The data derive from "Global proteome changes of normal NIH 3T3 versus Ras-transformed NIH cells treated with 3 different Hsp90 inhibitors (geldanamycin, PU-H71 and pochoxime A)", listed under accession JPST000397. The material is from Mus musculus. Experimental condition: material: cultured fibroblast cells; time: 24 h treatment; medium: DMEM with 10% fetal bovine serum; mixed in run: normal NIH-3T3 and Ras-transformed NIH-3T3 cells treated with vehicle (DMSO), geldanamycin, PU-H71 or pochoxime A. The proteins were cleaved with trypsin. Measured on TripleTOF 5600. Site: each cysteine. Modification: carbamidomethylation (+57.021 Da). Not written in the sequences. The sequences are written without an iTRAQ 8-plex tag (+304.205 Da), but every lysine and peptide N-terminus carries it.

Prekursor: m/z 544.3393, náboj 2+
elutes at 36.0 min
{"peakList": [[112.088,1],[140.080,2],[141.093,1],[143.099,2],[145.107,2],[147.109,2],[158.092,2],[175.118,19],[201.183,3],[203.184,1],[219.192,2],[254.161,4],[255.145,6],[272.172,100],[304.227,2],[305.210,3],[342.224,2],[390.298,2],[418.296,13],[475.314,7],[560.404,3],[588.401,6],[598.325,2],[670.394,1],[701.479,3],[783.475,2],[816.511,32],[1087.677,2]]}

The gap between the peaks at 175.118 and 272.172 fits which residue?
The difference is 97.054, which corresponds to proline (P), residue mass 97.053.

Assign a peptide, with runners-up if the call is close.
IGLLDPR
Probability: 99%

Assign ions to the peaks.
112.09: imm R-NH3, 158.09: y1-NH3, 175.12: y1, 254.16: y2-H2O, 255.15: y2-NH3, 272.17: y2, 305.21: whole tag, 390.30: a1, 418.30: b1, 475.31: b2, 560.40: a3, 588.40: b3, 670.39: y6, 701.48: b4, 816.51: b5, 1087.68: precursor

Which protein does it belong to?
Splicing factor 3A subunit 1 (Sf3a1, Q8K4Z5), residues 429 to 435.

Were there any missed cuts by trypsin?
None present.

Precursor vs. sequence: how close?
theoretical_mz=544.3425; error=-5.8 ppm.

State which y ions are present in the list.
y1, y2 and y6.